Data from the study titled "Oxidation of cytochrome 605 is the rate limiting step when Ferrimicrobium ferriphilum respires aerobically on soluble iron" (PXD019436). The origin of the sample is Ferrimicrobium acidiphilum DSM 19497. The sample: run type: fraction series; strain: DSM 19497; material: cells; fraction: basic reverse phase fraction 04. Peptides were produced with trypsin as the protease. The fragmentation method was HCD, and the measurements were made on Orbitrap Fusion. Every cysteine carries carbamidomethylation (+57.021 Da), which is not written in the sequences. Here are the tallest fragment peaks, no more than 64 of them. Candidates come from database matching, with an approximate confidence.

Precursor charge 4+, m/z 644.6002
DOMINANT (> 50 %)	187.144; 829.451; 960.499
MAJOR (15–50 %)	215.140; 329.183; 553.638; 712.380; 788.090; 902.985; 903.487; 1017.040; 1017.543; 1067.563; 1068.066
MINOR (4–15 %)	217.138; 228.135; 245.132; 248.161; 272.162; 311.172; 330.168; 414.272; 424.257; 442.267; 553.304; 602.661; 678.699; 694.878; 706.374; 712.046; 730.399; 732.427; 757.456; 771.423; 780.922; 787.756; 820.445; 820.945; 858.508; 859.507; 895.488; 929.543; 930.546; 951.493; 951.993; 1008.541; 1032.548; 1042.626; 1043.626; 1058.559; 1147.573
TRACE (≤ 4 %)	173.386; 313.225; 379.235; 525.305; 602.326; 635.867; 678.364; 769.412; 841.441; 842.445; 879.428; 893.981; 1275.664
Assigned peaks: y2 (248.161) | y7 (732.427) | y8 (895.488) | y9 (1032.548) | y10 (1147.573) | y11 (1275.664) | y12++ (694.878) | y13++ (730.399) | y14++ (780.922) | y15++ (829.451) | y15+++ (553.304) | y16++ (902.985) | y16+++ (602.326) | y17++ (960.499) | y18++ (1017.040) | y18+++ (678.364) | y19++ (1067.563) | y19+++ (712.046) | y22+++ (787.756) | b2 (215.140) | b3 (272.162) | b4 (329.183) | b5 (442.267) | b8 (771.423) | y15-H2O++ (820.445) | y16-H2O++ (893.981) | y17-H2O++ (951.493) | y17-NH3++ (951.993) | y19-H2O++ (1058.559) | b4-H2O (311.172) | b5-H2O (424.257) | b6-H2O (525.305) | a2 (187.144) | a5 (414.272) | LN internal (228.135) | ALK internal (313.225) | TID internal (330.168) | y15+++ M+1 (553.638) | y16+++ M+1 (602.661) | y18+++ M+1 (678.699) | y19+++ M+1 (712.380) | y22+++ M+1 (788.090) | y15-H2O++ M+1 (820.945) | y16++ M+1 (903.487) | y18++ M+1 (1017.543) | y19++ M+1 (1068.066)
Candidate sequences: {"TLGGITIDFPTALKDHYSGLNITK": "99%"}
Precursor mass error: +0.9 ppm
Share of listed intensity explained: 89%
Source protein: Putative transcriptional regulator YvhJ (yvhJ, A0A0D8FXJ1)
Residues: 194-217
Protein's organism: Ferrimicrobium acidiphilum
Termini: one end was not made by the enzyme